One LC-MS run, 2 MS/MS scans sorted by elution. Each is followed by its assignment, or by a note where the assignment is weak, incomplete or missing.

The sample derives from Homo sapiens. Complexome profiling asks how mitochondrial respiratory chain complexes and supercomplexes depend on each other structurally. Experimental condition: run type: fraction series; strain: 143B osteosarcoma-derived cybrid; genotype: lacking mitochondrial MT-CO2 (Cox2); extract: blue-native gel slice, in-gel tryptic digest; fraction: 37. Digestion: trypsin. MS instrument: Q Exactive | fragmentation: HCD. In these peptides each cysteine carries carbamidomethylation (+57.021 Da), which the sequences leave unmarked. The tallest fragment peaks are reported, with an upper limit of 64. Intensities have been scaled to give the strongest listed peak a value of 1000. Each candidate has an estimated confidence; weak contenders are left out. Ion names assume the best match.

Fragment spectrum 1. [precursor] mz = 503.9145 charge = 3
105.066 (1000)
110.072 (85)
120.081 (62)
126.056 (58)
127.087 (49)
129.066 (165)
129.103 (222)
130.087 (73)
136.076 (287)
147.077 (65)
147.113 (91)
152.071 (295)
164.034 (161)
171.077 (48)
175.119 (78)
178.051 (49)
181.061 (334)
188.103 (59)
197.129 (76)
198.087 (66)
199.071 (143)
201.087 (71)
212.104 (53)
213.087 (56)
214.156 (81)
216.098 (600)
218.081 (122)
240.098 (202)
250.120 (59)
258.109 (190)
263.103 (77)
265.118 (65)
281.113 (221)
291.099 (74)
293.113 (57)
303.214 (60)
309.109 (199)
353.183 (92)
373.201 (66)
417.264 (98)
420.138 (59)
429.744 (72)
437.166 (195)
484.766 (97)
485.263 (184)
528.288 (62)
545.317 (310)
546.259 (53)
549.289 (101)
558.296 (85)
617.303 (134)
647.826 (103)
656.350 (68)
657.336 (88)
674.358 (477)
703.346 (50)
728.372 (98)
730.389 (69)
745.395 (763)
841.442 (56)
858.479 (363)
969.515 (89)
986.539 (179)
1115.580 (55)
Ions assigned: no assignments
Interpretation: no peptide assigned

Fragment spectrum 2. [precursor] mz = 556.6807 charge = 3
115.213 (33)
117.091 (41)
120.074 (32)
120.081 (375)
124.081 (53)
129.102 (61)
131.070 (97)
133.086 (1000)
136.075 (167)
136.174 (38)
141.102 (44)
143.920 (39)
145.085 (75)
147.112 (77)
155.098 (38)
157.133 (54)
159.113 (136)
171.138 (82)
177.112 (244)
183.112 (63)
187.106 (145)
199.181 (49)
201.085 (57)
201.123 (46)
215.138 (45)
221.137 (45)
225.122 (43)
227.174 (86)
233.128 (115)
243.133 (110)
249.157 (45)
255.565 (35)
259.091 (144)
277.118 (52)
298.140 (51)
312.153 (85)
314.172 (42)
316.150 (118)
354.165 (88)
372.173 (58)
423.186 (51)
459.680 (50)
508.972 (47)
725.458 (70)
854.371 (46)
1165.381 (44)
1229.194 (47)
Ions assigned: no assignments
Interpretation: none found